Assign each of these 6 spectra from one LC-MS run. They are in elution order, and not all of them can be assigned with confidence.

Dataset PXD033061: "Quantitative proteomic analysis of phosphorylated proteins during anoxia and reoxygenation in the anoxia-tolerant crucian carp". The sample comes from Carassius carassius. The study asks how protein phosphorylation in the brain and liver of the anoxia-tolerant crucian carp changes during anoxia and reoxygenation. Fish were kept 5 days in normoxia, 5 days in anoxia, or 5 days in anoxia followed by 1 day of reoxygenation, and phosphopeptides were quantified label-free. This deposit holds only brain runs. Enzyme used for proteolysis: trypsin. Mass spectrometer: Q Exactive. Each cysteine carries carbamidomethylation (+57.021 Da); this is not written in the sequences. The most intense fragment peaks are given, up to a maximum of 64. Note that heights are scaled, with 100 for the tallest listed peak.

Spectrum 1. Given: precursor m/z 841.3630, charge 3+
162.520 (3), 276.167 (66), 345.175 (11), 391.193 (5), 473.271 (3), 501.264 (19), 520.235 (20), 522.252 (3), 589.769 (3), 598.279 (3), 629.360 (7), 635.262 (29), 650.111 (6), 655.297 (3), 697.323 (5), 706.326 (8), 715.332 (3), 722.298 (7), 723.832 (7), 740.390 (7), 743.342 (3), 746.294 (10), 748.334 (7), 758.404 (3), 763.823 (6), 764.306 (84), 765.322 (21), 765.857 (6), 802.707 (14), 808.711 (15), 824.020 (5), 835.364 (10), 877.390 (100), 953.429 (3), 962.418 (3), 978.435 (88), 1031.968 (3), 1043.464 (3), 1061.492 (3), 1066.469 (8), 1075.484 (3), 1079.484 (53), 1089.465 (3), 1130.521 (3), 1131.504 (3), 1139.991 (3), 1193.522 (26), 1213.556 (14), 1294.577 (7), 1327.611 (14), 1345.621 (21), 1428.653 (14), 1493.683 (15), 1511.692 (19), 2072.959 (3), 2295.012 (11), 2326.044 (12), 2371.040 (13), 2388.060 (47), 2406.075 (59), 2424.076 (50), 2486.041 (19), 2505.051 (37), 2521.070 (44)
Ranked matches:
#1 KTDGVKES[Phospho]SESTNTTIEDEDTR: low, 50%
#2 KTDGVKESS[Phospho]ESTNTTIEDEDTR: low, 40%
#3 KTDGVKESSES[Phospho]TNTTIEDEDTR: very low, 10%
The site of the modification is ambiguous.
Fragment assignments (first sequence):
162.520 3 unassigned
276.167 66 y(2)
345.175 11 b(3)
391.193 5 y(3)
473.271 3 a(5)
501.264 19 b(5)
520.235 20 y(4)
522.252 3 b(10)-H3PO4++
589.769 3 unassigned
598.279 3 unassigned
629.360 7 b(6)
635.262 29 y(5)
650.111 6 unassigned
655.297 3 unassigned
697.323 5 unassigned
706.326 8 unassigned
715.332 3 unassigned
722.298 7 b(13)++
723.832 7 b(14)-H3PO4++
740.390 7 b(7)-H2O
743.342 3 unassigned
746.294 10 y(6)-H2O
748.334 7 unassigned
758.404 3 b(7)
763.823 6 b(14)-H2O++
764.306 84 y(6)
765.322 21 unassigned
765.857 6 unassigned
802.707 14 unassigned
808.711 15 p-H3PO4+++
824.020 5 unassigned
835.364 10 p-H2O+++
877.390 100 y(7)
953.429 3 unassigned
962.418 3 y(17)-H3PO4++
978.435 88 y(8)
1031.968 3 unassigned
1043.464 3 unassigned
1061.492 3 unassigned
1066.469 8 unassigned
1075.484 3 unassigned
1079.484 53 y(9)
1089.465 3 y(19)++
1130.521 3 b(11)-H3PO4
1131.504 3 unassigned
1139.991 3 unassigned
1193.522 26 y(10)
1213.556 14 unassigned
1294.577 7 y(11)
1327.611 14 unassigned
1345.621 21 b(13)-H3PO4
1428.653 14 unassigned
1493.683 15 unassigned
1511.692 19 unassigned
2072.959 3 unassigned
2295.012 11 unassigned
2326.044 12 unassigned
2371.040 13 unassigned
2388.060 47 unassigned
2406.075 59 unassigned
2424.076 50 unassigned
2486.041 19 unassigned
2505.051 37 unassigned
2521.070 44 unassigned

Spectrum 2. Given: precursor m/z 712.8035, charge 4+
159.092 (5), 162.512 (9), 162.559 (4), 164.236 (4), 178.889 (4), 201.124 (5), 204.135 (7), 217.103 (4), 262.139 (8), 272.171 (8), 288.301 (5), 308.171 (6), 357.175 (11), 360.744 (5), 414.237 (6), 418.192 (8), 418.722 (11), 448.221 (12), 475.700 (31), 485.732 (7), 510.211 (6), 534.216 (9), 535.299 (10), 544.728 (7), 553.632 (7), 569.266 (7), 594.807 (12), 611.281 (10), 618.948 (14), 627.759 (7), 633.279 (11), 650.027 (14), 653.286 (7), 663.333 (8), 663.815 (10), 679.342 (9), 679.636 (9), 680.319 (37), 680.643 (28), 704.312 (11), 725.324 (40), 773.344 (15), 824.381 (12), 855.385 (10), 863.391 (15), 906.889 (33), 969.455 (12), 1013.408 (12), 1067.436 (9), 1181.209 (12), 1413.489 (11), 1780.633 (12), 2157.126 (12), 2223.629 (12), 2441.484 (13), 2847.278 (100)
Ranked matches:
#1 IGHHSTSDDS[Phospho]SAYRSVDEVNYWDK: low, 60%
#2 IGHHSTSDDSSAYRS[Phospho]VDEVNYWDK: very low, 10%
#3 IGHHSTSDDSS[Phospho]AYRSVDEVNYWDK: very low, 10%
#4 IGHHSTSDDSSAY[Phospho]RSVDEVNYWDK: very low, 5%
The site of the modification is ambiguous.
Fragment assignments (first sequence):
159.092 5 imm W
162.512 9 unassigned
162.559 4 unassigned
164.236 4 unassigned
178.889 4 unassigned
201.124 5 unassigned
204.135 7 unassigned
217.103 4 unassigned
262.139 8 y(2)
272.171 8 unassigned
288.301 5 unassigned
308.171 6 b(3)
357.175 11 unassigned
360.744 5 unassigned
414.237 6 unassigned
418.192 8 b(8)++
418.722 11 unassigned
448.221 12 y(3)
475.700 31 b(9)++
485.732 7 unassigned
510.211 6 b(10)-H3PO4++
534.216 9 unassigned
535.299 10 unassigned
544.728 7 unassigned
553.632 7 unassigned
569.266 7 unassigned
594.807 12 unassigned
611.281 10 y(4)
618.948 14 unassigned
627.759 7 unassigned
633.279 11 unassigned
650.027 14 unassigned
653.286 7 unassigned
663.333 8 unassigned
663.815 10 unassigned
679.342 9 unassigned
679.636 9 unassigned
680.319 37 unassigned
680.643 28 unassigned
704.312 11 unassigned
725.324 40 y(5)
773.344 15 unassigned
824.381 12 unassigned
855.385 10 unassigned
863.391 15 unassigned
906.889 33 unassigned
969.455 12 unassigned
1013.408 12 unassigned
1067.436 9 unassigned
1181.209 12 unassigned
1413.489 11 unassigned
1780.633 12 unassigned
2157.126 12 unassigned
2223.629 12 unassigned
2441.484 13 unassigned
2847.278 100 unassigned

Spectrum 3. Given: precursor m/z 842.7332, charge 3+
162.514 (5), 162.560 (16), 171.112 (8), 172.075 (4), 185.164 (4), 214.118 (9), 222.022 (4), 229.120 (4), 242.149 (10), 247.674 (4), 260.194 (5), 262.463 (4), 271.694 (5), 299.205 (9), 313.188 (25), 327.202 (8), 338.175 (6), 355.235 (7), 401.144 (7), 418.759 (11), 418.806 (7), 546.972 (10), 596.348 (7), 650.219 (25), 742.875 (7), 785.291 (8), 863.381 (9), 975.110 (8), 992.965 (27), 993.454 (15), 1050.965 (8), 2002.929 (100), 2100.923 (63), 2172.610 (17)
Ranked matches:
#1 VAAALPGMDST[Phospho]PEKSKEDMIDIK: very low, 25%
#2 VAAALPGMDSTPEKS[Phospho]KEDMIDIK: very low, 20%
#3 VAAALPGMDS[Phospho]TPEKSKEDMIDIK: very low, 15%
The site of the modification is ambiguous.
Fragment assignments (first sequence):
162.514 5 unassigned
162.560 16 unassigned
171.112 8 b(2)
172.075 4 unassigned
185.164 4 unassigned
214.118 9 int. AAA
222.022 4 unassigned
229.120 4 int. ID
242.149 10 b(3)
247.674 4 unassigned
260.194 5 y(2)
262.463 4 unassigned
271.694 5 unassigned
299.205 9 unassigned
313.188 25 b(4)
327.202 8 int. AAAL
338.175 6 unassigned
355.235 7 unassigned
401.144 7 unassigned
418.759 11 unassigned
418.806 7 unassigned
546.972 10 unassigned
596.348 7 unassigned
650.219 25 unassigned
742.875 7 unassigned
785.291 8 unassigned
863.381 9 unassigned
975.110 8 unassigned
992.965 27 unassigned
993.454 15 unassigned
1050.965 8 y(18)++
2002.929 100 y(18)-H3PO4
2100.923 63 y(18)
2172.610 17 unassigned

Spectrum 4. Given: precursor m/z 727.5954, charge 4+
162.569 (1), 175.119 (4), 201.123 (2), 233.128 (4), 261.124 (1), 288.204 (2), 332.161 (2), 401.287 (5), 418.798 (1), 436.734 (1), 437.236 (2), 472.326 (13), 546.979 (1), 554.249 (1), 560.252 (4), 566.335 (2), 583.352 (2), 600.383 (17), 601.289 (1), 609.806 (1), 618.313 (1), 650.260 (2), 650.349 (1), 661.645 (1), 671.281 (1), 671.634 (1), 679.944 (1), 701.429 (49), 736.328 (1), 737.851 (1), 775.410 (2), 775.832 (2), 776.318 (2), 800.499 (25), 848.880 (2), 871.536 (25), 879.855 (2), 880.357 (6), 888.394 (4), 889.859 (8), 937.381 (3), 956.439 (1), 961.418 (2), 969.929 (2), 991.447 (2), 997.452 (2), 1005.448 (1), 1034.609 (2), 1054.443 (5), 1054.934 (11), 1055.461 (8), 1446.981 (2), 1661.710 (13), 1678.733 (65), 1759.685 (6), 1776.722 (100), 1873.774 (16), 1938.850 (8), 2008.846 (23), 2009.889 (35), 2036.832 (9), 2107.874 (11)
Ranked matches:
#1 KGYFEDRRPS[Phospho]ANCDPYAVTQALIR: very high, 99%
Fragment assignments:
162.569 1 unassigned
175.119 4 y(1)
201.123 2 int. VT
233.128 4 int. PY-CO
261.124 1 int. PY
288.204 2 y(2)
332.161 2 b(3)-NH3
401.287 5 y(3)
418.798 1 unassigned
436.734 1 unassigned
437.236 2 unassigned
472.326 13 y(4)
546.979 1 unassigned
554.249 1 unassigned
560.252 4 unassigned
566.335 2 y(10)++
583.352 2 y(5)-NH3
600.383 17 y(5)
601.289 1 unassigned
609.806 1 b(10)-H3PO4++
618.313 1 unassigned
650.260 2 unassigned
650.349 1 unassigned
661.645 1 unassigned
671.281 1 unassigned
671.634 1 unassigned
679.944 1 unassigned
701.429 49 y(6)
736.328 1 b(18)+++
737.851 1 unassigned
775.410 2 unassigned
775.832 2 unassigned
776.318 2 unassigned
800.499 25 y(7)
848.880 2 unassigned
871.536 25 y(8)
879.855 2 b(14)-H2O++
880.357 6 b(14)-NH3++
888.394 4 b(15)-H3PO4++
889.859 8 unassigned
937.381 3 b(15)++
956.439 1 unassigned
961.418 2 unassigned
969.929 2 b(16)-H3PO4++
991.447 2 unassigned
997.452 2 unassigned
1005.448 1 b(17)-H3PO4++
1034.609 2 y(9)
1054.443 5 b(17)++
1054.934 11 unassigned
1055.461 8 unassigned
1446.981 2 unassigned
1661.710 13 b(13)
1678.733 65 b(14)-H3PO4
1759.685 6 b(14)-NH3
1776.722 100 b(14)
1873.774 16 b(15)
1938.850 8 b(16)-H3PO4
2008.846 23 a(16)
2009.889 35 b(17)-H3PO4
2036.832 9 b(16)
2107.874 11 b(17)

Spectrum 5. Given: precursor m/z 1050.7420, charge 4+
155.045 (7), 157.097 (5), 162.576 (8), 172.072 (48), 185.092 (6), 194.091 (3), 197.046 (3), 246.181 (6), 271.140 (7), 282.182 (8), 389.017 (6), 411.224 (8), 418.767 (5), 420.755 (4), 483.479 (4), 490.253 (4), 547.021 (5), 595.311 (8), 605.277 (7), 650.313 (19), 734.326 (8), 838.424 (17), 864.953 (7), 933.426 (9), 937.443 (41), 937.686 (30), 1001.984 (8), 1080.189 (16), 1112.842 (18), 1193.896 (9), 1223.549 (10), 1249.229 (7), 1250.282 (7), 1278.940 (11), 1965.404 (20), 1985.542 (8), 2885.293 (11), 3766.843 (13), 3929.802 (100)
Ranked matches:
#1 GNVPS[Phospho]PALEPQTTVIHNPVDGIKESSDSSNTTIEDEDVK: very low, 15%
#2 GNVPSPALEPQTTVIHNPVDGIKESSDSS[Phospho]NTTIEDEDVK: very low, 5%
#3 GNVPSPALEPQTTVIHNPVDGIKESSDS[Phospho]SNTTIEDEDVK: very low, 5%
#4 GNVPSPALEPQTTVIHNPVDGIKESS[Phospho]DSSNTTIEDEDVK: very low, 5%
The site of the modification is ambiguous.
Fragment assignments (first sequence):
155.045 7 b(2)-NH3
157.097 5 unassigned
162.576 8 unassigned
172.072 48 b(2)
185.092 6 unassigned
194.091 3 unassigned
197.046 3 unassigned
246.181 6 y(2)
271.140 7 b(3)
282.182 8 int. PAL
389.017 6 unassigned
411.224 8 int. PALE
418.767 5 unassigned
420.755 4 unassigned
483.479 4 unassigned
490.253 4 y(4)
547.021 5 unassigned
595.311 8 unassigned
605.277 7 y(5)
650.313 19 unassigned
734.326 8 y(6)
838.424 17 unassigned
864.953 7 unassigned
933.426 9 y(17)-H2O++
937.443 41 unassigned
937.686 30 unassigned
1001.984 8 unassigned
1080.189 16 unassigned
1112.842 18 unassigned
1193.896 9 unassigned
1223.549 10 unassigned
1249.229 7 unassigned
1250.282 7 unassigned
1278.940 11 unassigned
1965.404 20 y(36)++
1985.542 8 unassigned
2885.293 11 unassigned
3766.843 13 unassigned
3929.802 100 y(36)

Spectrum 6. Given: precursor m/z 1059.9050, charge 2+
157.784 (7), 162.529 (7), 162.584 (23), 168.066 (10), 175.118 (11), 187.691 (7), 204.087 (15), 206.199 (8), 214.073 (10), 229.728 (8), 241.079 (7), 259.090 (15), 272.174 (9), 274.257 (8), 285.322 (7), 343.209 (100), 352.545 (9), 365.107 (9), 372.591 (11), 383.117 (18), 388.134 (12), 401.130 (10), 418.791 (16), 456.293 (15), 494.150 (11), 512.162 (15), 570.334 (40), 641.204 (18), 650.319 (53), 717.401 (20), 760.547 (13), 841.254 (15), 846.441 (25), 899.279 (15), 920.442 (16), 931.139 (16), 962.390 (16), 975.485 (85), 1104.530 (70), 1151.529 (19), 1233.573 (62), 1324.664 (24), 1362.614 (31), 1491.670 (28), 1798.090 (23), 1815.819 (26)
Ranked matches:
#1 S[Phospho]SDEEEEEEEEFNLPAR: low, 60%
#2 SS[Phospho]DEEEEEEEEFNLPAR: low, 40%
The site of the modification is ambiguous.
Fragment assignments (first sequence):
157.784 7 unassigned
162.529 7 unassigned
162.584 23 unassigned
168.066 10 unassigned
175.118 11 y(1)
187.691 7 unassigned
204.087 15 unassigned
206.199 8 unassigned
214.073 10 unassigned
229.728 8 unassigned
241.079 7 int. EE-H2O
259.090 15 int. EE
272.174 9 unassigned
274.257 8 unassigned
285.322 7 unassigned
343.209 100 y(3)
352.545 9 unassigned
365.107 9 unassigned
372.591 11 unassigned
383.117 18 unassigned
388.134 12 int. EEE
401.130 10 b(4)-H3PO4
418.791 16 unassigned
456.293 15 y(4)
494.150 11 unassigned
512.162 15 unassigned
570.334 40 y(5)
641.204 18 unassigned
650.319 53 unassigned
717.401 20 y(6)
760.547 13 unassigned
841.254 15 unassigned
846.441 25 y(7)
899.279 15 unassigned
920.442 16 unassigned
931.139 16 unassigned
962.390 16 unassigned
975.485 85 y(8)
1104.530 70 y(9)
1151.529 19 unassigned
1233.573 62 y(10)
1324.664 24 unassigned
1362.614 31 y(11)
1491.670 28 y(12)
1798.090 23 unassigned
1815.819 26 unassigned